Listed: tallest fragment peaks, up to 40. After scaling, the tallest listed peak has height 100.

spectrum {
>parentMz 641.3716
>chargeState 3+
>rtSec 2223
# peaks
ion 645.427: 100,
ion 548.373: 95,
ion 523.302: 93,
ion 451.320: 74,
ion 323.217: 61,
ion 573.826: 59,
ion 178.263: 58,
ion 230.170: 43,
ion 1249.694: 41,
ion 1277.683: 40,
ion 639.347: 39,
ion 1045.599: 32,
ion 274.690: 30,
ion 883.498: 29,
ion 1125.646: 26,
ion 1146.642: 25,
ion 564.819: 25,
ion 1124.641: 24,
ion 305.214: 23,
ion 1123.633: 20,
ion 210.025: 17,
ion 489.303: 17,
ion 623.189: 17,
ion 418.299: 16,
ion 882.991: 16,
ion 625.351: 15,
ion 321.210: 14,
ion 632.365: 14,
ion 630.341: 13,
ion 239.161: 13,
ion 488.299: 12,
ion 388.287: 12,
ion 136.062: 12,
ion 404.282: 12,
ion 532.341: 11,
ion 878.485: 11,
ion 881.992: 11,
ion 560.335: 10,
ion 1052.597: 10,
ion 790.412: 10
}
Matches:
- (+304.21)-RIVEQDTMPPK(+304.21) 98%
Elemental formula: C72[13C]14H146N18[15N]4O24S | Calculated monoisotopic mass: 1921.0952 Da | Error: -1.2 ppm | Backbone bonds with an ion: 5 of 10 | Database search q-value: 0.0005 | Observed mass: 1921.093 Da | Order not fixed by the main ion series: R1-D6
Matched peaks: y1 = 451.320, y2 = 548.373, y2²⁺ = 274.690, y3 = 645.427, y3²⁺ = 323.217, b6 = 1045.599, b6²⁺ = 523.302, b7 = 1146.642, b7²⁺ = 573.826, b8 = 1277.683, b8²⁺ = 639.347, b7-H2O²⁺ = 564.819, b8-H2O²⁺ = 630.341, a8 = 1249.694, tag ion = 305.214

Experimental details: Origin (species): Mus musculus. Sample conditions: material: heart. The digestion used trypsin. Instrument: Orbitrap Fusion Lumos, HCD.